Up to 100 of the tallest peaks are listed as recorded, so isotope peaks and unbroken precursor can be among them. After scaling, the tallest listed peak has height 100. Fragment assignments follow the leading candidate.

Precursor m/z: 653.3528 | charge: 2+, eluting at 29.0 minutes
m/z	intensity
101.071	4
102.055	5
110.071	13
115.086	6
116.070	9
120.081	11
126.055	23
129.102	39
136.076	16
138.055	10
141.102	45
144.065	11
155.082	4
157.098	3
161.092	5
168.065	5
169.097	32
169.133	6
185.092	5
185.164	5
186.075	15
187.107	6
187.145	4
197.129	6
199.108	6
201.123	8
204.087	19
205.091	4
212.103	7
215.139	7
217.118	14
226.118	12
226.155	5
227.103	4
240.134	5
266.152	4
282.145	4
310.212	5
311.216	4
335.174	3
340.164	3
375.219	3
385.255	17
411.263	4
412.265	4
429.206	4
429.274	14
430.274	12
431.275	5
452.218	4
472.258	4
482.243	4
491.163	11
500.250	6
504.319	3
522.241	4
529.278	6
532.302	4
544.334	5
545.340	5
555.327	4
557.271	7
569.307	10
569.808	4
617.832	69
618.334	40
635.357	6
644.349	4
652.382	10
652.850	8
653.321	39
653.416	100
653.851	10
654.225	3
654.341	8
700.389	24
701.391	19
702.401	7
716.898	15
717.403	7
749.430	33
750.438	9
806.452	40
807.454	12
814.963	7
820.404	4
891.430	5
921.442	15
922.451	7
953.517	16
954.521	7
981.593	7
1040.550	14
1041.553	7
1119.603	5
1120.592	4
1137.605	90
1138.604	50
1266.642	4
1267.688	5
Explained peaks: immonium F 120.081 | a2 141.102 | int(GP) 155.082 | int(PS-CO) 157.098 | b2 169.097 | int(PV-CO) 169.133 | int(PS) 185.092 | y2-H2O 187.107 | int(PV) 197.129 | b3 266.152 | int(PPS) 282.145 | b4-H2O 335.174 | y7^2+ 375.219 | a5 472.258 | b5-H2O 482.243 | b5 500.250 | a6 529.278 | y5 555.327 | b6 557.271 | y11^2+ 569.307 | y11^2+ M+1 569.808 | y12^2+ 617.832 | y12^2+ M+1 618.334 | y6-NH3 635.357 | precursor-H2O^2+ 644.349 | y7 749.430 | y7 M+1 750.438 | y8 806.452 | y8 M+1 807.454 | y9 953.517 | y9 M+1 954.521 | y10 1040.550 | y10 M+1 1041.553 | y11-H2O 1119.603 | y11 1137.605 | y11 M+1 1138.604
Sequence: APPSFGPPPRPVS
Match probability: 0.99
Elemental formula: C61H92N16O16 | Calculated mass: 1304.6877 Da | Matched intensity: 46% | Cleavages seen: 7 of 12 | Taxon: Diaphorina citri | Neutral mass: 1304.691 Da | Residues the ladder does not order: P9-S13

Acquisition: The sample under study is from Diaphorina citri. Measurement was carried out with no protease digestion. The instrument used was Orbitrap Fusion Lumos.